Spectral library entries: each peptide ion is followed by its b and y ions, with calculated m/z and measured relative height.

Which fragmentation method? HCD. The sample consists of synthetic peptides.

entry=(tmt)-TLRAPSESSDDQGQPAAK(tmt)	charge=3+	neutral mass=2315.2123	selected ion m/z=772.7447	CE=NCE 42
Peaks
300.705[90] = b3++
308.205[100] = y4++
331.218[90] = b1
336.224[10] = b4++
376.276[450] = y1
428.266[20] = b6++
444.302[70] = b2
447.313[590] = y2
492.787[90] = b7++
518.350[450] = y3
536.303[20] = b8++
579.819[40] = b9++
600.403[90] = b3
615.403[1000] = y4
637.333[260] = b10++
671.440[30] = b4
694.846[570] = b11++
743.461[10] = y5
758.876[90] = b12++
787.386[110] = b13++
800.483[50] = y6
851.416[40] = b14++
928.541[20] = y7
984.568[40] = b7
1071.600[20] = b8
1273.659[50] = b10
1388.686[90] = b11
1573.766[10] = b13

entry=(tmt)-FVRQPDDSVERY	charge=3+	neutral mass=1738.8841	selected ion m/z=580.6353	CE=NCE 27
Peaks
182.081[64] = y1
316.708[149] = b3++
338.182[106] = y2
380.737[106] = b4++
476.307[64] = b2
486.777[489] = b6++
490.720[64] = y8++
544.290[1000] = b7++
566.293[43] = y4
587.806[85] = b8++
632.408[85] = b3
637.341[255] = b9++
653.325[553] = y5
701.862[468] = b10++
768.352[340] = y6
883.379[64] = y7
980.432[255] = y8

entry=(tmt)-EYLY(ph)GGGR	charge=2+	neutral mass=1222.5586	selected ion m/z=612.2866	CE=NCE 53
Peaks
175.119[550] = y1
232.140[150] = y2
289.162[100] = y3
346.183[180] = y4
359.213[1000] = b1
522.276[600] = b2
589.213[40] = y5
635.360[230] = b3
702.297[20] = y6
865.360[20] = y7

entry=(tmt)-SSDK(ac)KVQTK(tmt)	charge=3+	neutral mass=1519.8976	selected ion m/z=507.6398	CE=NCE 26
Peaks
239.165[10] = y2++
303.195[60] = y3++
352.729[30] = y4++
376.276[350] = y1
409.234[990] = b5++
458.769[620] = b6++
477.323[1000] = y2
573.322[70] = b8++
605.382[890] = y3
704.450[290] = y4
817.462[130] = b5
916.530[60] = b6

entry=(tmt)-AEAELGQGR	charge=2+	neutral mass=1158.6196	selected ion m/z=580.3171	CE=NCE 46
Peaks
175.119[400] = y1
232.140[160] = y2
301.207[220] = b1
417.220[120] = y4
430.250[410] = b2
501.287[430] = b3
530.305[340] = y5
630.330[1000] = b4
659.347[60] = y6
730.384[320] = y7
743.414[160] = b5
800.435[170] = b6
859.427[100] = y8